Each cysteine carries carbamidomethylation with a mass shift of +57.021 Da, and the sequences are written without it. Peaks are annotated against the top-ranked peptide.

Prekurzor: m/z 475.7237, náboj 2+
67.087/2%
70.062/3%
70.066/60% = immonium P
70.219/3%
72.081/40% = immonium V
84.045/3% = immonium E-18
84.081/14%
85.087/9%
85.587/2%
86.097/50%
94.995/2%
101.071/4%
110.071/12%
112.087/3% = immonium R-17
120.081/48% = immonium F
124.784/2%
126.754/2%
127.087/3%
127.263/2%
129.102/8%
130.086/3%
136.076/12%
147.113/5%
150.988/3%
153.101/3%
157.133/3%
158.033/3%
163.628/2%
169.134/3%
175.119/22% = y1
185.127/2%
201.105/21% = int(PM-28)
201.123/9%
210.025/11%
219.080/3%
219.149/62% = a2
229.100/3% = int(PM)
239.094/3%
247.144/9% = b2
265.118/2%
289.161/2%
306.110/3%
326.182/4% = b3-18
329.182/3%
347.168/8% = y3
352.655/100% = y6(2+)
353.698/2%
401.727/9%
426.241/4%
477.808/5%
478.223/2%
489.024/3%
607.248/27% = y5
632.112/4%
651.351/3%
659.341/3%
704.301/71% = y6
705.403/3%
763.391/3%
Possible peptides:
  FVPMEGDR (likely)
Neutral mass: 949.433 Da

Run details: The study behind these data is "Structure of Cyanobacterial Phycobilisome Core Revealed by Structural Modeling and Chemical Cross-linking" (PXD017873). Biological source: Synechocystis sp. PCC 6803 substr. GT-S. Recorded for this sample: treatment: BS3 chemical cross-linking. Protease for the digest: trypsin. For these measurements the instrument was Q Exactive HF.